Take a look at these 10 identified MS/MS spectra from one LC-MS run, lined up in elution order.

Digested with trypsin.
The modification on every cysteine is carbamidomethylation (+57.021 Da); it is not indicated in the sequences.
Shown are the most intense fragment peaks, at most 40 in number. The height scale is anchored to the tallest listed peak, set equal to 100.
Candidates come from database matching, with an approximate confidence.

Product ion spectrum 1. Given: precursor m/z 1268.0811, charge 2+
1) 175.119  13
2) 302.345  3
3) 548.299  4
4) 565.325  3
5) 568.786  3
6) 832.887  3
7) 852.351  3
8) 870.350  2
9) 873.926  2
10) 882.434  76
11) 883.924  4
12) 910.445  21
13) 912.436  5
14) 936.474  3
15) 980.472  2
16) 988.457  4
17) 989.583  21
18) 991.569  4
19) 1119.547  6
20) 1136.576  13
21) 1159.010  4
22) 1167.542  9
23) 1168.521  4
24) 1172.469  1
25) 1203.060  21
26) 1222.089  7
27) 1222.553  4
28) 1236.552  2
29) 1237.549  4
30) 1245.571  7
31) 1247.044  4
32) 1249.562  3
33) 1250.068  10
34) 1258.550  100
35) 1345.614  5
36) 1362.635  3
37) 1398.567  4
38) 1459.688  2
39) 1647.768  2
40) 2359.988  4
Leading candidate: EAPTCPDVSTNPEPCSLNPHRR via the M+1 peak (90%)
Backbone bonds with an ion: 9 of 21
Protein's organism: Homo sapiens
Observed mass: 2534.148 Da (M+1 peak)
Order not fixed by the main ion series: P3-C5, P6-D7, S9-N11, P12-E13, P14-N18, P19-R21
Assignments:
1258.550,precursor-H2O²⁺
882.434,y15²⁺
1203.060,y21²⁺
1136.576,y9
175.119,y1
1167.542,y20²⁺
1119.547,y9-NH3
1345.614,y11-NH3
2359.988,b21
1398.567,b13
988.457,y17²⁺
1159.010,y20-NH3²⁺
548.299,y4-NH3
1362.635,y11
852.351,b8-H2O
832.887,y14²⁺
565.325,y4
873.926,y15-NH3²⁺
870.350,b8
1647.768,y14-NH3
1459.688,y12-NH3
1172.469,b11

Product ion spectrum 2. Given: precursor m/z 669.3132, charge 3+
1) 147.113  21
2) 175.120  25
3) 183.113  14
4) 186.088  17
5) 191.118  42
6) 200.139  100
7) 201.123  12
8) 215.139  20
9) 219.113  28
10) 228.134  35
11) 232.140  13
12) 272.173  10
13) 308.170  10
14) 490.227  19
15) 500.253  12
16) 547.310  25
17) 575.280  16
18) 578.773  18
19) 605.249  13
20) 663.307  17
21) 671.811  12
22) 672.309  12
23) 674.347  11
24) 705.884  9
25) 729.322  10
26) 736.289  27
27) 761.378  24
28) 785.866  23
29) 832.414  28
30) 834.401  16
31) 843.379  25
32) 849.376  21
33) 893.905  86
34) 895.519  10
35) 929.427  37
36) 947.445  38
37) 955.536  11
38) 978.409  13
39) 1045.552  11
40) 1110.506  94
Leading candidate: FATDIDRAHEIMDEEGR via the M+1 peak (99%)
Backbone bonds with an ion: 13 of 16
Observed mass: 2004.918 Da (M+1 peak)
Order not fixed by the main ion series: R7-H9
Assignments:
893.905,y15²⁺
191.118,a2
929.427,y16²⁺
219.113,b2
736.289,y6
175.120,y1
843.379,y14²⁺
785.866,y13²⁺
849.376,y7
490.227,y4
578.773,b10²⁺
663.307,b6
605.249,y5
232.140,y2
978.409,y8
672.309,y11²⁺ M+1
671.811,y11²⁺
729.322,y12²⁺

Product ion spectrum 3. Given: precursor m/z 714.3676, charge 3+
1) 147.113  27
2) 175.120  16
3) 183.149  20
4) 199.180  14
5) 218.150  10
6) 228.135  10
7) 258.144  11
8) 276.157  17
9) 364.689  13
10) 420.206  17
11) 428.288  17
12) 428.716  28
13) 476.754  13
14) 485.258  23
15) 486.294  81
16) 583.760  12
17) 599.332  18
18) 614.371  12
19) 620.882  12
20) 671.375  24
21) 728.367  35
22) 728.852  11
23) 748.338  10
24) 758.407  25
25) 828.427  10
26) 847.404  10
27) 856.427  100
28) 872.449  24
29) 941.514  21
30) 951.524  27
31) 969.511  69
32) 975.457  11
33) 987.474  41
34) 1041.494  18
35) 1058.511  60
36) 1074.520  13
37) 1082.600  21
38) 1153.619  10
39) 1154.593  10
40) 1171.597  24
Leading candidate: TRNNLEQILADNSGQPIEK via the M+1 peak (99%)
Backbone bonds with an ion: 12 of 18
Observed mass: 2140.081 Da (M+1 peak)
Order not fixed by the main ion series: T1-L5, G14-Q15, P16-I17
Assignments:
856.427,b7
486.294,y4
969.511,b8
1058.511,y10
987.474,y9
728.367,b6
428.716,b7²⁺
147.113,y1
758.407,y7
671.375,y6
872.449,y8
1171.597,y11
485.258,b8²⁺
1082.600,b9
941.514,a8
1041.494,y10-NH3
599.332,b5
276.157,y2
420.206,b7-NH3²⁺
476.754,b8-NH3²⁺
364.689,b6²⁺
258.144,y2-H2O
1153.619,b10
228.135,NL internal
828.427,a7

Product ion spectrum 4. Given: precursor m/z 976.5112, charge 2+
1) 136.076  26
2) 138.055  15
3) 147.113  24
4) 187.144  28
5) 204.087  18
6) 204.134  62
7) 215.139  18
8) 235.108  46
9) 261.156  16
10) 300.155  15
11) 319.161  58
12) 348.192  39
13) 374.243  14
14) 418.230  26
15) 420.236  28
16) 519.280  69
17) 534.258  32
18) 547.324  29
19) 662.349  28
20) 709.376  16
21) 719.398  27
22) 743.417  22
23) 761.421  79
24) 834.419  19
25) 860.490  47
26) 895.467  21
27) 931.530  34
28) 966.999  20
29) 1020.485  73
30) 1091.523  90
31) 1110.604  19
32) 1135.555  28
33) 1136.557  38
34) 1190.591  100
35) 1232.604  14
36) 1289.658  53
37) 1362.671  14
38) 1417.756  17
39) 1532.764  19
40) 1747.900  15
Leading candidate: YALADKVVAGEDSITVDGK via the M+1 peak (99%)
Backbone bonds with an ion: 14 of 18
Observed mass: 1951.008 Da (M+1 peak)
Order not fixed by the main ion series: Y1-A2, A4-D5, G10-E11, S13-I14
Assignments:
1190.591,y12
1091.523,y11
761.421,b7
1020.485,y10
519.280,y5
204.134,y2
319.161,y3
1289.658,y13
860.490,b8
235.108,b2
348.192,b3
931.530,b9
534.258,b5
662.349,b6
187.144,IT-CO internal
719.398,y7
136.076,immonium Y
418.230,y4
147.113,y1
743.417,b7-H2O
966.999,precursor-H2O²⁺
834.419,y8
215.139,IT internal
1417.756,y14
709.376,y14²⁺
300.155,LAD internal

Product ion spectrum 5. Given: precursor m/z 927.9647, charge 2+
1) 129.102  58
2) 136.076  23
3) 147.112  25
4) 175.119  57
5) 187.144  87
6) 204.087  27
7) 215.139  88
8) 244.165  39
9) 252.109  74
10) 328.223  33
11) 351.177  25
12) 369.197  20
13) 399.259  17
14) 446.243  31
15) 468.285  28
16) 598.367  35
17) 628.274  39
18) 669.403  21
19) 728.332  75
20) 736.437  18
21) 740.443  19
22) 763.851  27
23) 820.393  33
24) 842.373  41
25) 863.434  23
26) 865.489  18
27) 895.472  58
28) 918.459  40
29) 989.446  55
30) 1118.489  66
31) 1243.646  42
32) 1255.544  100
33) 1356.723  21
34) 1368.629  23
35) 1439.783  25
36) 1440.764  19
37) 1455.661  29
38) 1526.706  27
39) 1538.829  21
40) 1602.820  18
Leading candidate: TIIASLHEFNPMMGHR via the M+1 peak (99%)
Backbone bonds with an ion: 11 of 15
Observed mass: 1853.915 Da (M+1 peak)
Order not fixed by the main ion series: T1-I2, P11-M13, G14-H15
Assignments:
1255.544,y10
215.139,b2
187.144,a2
728.332,y6
1118.489,y9
175.119,y1
989.446,y8
842.373,y7
918.459,precursor-H2O²⁺
628.274,y10²⁺
820.393,y14²⁺
328.223,b3
1455.661,y12
468.285,b5-H2O
1526.706,y13
763.851,y13²⁺
1368.629,y11
369.197,y3
736.437,b7
399.259,b4

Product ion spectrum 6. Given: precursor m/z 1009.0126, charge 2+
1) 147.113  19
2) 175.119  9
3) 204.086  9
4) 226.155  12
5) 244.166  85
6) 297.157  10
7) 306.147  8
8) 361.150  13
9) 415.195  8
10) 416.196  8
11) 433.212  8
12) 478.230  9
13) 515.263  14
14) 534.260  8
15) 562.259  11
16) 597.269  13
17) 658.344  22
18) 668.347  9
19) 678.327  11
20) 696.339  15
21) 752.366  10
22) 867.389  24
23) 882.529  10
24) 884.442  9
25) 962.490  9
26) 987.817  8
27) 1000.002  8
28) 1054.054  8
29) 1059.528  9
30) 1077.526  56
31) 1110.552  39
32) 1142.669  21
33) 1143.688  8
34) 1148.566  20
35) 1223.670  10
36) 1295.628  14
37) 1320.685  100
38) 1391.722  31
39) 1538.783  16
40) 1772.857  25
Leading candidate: VGYSAFAPLPESFYKDPK via the M+1 peak (90%)
Backbone bonds with an ion: 6 of 17
Observed mass: 2016.011 Da (M+1 peak)
Order not fixed by the main ion series: V1-A5, P8-L9, P10-D16
Assignments:
1320.685,y11
244.166,y2
1110.552,y9
1391.722,y12
1772.857,b16
147.113,y1
1538.783,y13
696.339,b7
226.155,y2-H2O
678.327,b7-H2O
752.366,PESFYK internal
478.230,b5
306.147,SAF internal
1000.002,precursor-NH3²⁺

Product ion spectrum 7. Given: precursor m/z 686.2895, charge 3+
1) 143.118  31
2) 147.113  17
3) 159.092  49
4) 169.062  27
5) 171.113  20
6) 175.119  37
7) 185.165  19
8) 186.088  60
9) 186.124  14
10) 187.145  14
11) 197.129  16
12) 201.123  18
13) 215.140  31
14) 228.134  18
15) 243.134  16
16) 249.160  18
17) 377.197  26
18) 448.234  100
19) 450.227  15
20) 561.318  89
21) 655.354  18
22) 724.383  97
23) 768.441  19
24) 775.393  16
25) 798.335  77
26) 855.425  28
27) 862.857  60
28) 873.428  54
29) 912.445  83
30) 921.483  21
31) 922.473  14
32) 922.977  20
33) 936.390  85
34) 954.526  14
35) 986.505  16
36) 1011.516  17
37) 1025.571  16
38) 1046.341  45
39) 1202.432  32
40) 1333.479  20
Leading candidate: ANFEGECSEVGMYLAMAR, carrying a sodium ion in place of a proton (+21.982 Da) at an undetermined site (90%)
Observed mass: 2055.847 Da
Assignments:
448.234,y4
724.383,y6
561.318,y5
936.390,y16²⁺
912.445,y8
798.335,y14²⁺
862.857,y15²⁺
186.088,b2
1046.341,b9
175.119,y1
1202.432,b11
855.425,y7
169.062,b2-NH3
377.197,y3
1333.479,b12
1011.516,y9

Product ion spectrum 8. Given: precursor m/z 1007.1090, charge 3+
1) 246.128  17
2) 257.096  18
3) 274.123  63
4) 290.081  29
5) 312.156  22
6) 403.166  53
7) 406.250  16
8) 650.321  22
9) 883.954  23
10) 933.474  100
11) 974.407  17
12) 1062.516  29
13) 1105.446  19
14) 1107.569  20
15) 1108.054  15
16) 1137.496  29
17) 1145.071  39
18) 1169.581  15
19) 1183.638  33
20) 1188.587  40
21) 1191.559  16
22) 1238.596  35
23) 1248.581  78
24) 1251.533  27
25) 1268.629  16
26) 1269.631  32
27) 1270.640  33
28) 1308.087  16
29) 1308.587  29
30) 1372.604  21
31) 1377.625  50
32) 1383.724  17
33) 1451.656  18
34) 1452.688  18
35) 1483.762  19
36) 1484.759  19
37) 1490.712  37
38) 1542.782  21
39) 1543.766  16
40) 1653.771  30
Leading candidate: ICELDDDLMMQYLEGEEPSVEDMKK via the M+2 peak (99%)
Backbone bonds with an ion: 13 of 24
Observed mass: 3018.305 Da (M+2 peak)
Order not fixed by the main ion series: I1-C2, D5-L8, M9-Q11, P18-V20, E21-D22, M23-K25
Assignments:
933.474,y8
1248.581,y11
274.123,b2
403.166,b3
1377.625,y12
1490.712,y13
1653.771,y14
1062.516,y9
290.081,CE internal
1308.587,y22²⁺ M+1
1251.533,y21²⁺
650.321,y5
1372.604,y23²⁺
246.128,a2
974.407,b8
1308.087,y22²⁺
1191.559,y10
406.250,y3

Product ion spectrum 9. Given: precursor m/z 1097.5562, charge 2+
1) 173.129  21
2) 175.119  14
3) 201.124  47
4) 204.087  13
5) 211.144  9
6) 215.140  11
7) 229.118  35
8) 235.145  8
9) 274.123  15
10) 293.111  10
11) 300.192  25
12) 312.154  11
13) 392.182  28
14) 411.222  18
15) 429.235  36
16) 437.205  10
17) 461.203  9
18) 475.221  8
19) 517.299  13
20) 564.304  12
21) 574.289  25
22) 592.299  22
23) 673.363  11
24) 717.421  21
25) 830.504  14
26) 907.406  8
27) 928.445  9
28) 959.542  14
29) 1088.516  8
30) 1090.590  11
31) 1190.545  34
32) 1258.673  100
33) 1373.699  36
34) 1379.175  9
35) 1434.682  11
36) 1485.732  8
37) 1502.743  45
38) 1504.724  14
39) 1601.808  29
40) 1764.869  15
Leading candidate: SIVEYVEDPAMEISLADALK via the M+1 peak (99%)
Backbone bonds with an ion: 12 of 19
Observed mass: 2193.098 Da (M+1 peak)
Order not fixed by the main ion series: S1-I2, P9-A10, S14-L15, A16-K20
Assignments:
1258.673,y12
201.124,b2
1502.743,y14
429.235,b4
1373.699,y13
229.118,VE internal
1601.808,y15
392.182,VEY internal
300.192,b3
574.289,b5-H2O
592.299,b5
717.421,y7
173.129,a2
411.222,b4-H2O
1764.869,y16
959.542,y9
830.504,y8
517.299,y5
564.304,a5
1090.590,y10
673.363,b6-H2O
293.111,EY internal
461.203,MEIS internal

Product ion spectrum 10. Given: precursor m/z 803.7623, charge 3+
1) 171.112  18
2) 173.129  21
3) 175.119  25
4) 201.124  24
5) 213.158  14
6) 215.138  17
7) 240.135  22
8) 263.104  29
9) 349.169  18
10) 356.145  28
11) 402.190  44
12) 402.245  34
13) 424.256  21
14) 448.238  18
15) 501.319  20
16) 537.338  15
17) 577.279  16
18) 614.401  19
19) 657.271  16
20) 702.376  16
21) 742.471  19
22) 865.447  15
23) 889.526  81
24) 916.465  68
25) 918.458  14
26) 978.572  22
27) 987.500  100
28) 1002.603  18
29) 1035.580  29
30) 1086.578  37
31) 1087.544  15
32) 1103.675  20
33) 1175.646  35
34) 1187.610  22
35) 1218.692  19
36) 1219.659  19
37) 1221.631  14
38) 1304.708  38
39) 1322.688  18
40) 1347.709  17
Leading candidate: GLGPVLQIAEGWTVALPEEVSDK via the M+1 peak (99%)
Backbone bonds with an ion: 13 of 22
Observed mass: 2408.265 Da (M+1 peak)
Order not fixed by the main ion series: G1-L2, G3-V5, Q7-E10, P17-E18, S21-K23
Assignments:
987.500,y9
916.465,y8
402.190,y7²⁺
1304.708,b13-H2O
1086.578,y10
1035.580,b11
356.145,PEE internal
201.124,TV internal
978.572,b10
1187.610,y11
173.129,TV-CO internal
424.256,b5
349.169,y3
448.238,y4
171.112,b2
1322.688,b13
657.271,PEEVSD internal
577.279,y5
537.338,b6
213.158,VL internal